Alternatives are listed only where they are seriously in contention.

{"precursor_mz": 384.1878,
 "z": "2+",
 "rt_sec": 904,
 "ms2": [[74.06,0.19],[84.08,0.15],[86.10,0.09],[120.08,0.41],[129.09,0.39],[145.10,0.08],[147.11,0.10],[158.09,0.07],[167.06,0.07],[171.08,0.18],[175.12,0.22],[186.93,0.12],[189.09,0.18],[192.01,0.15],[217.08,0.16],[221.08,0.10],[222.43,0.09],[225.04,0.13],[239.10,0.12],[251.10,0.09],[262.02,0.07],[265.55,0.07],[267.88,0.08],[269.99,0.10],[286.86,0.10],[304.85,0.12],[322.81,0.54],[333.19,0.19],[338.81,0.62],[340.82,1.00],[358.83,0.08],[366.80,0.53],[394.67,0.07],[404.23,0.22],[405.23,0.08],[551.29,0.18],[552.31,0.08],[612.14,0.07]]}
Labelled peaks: y1 +R (175.12) | y3 +SA (333.19) | y4 +A (404.23) | y5 +F (551.29) | b2 +TD (217.08) | y1-NH3 (158.09) | a1 (74.06) | a2 (189.09) | imm. F (120.08)
Interpretation: TDFASAR
ID confidence: 95%
Molecular formula: C32H50N10O12
Calculated mass: 766.3610 Da
Precursor error: +0.1 ppm
Backbone bonds with an ion: 4 of 6
Protein: Threonine dehydratase (SP_0454, A0A0H2UNT1)
Residues: 210-216
Protein's organism: Streptococcus pneumoniae
Neutral mass: 766.361 Da

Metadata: Source species: Streptococcus pneumoniae TIGR4. enzyme=trypsin. Acquired on Q Exactive HF.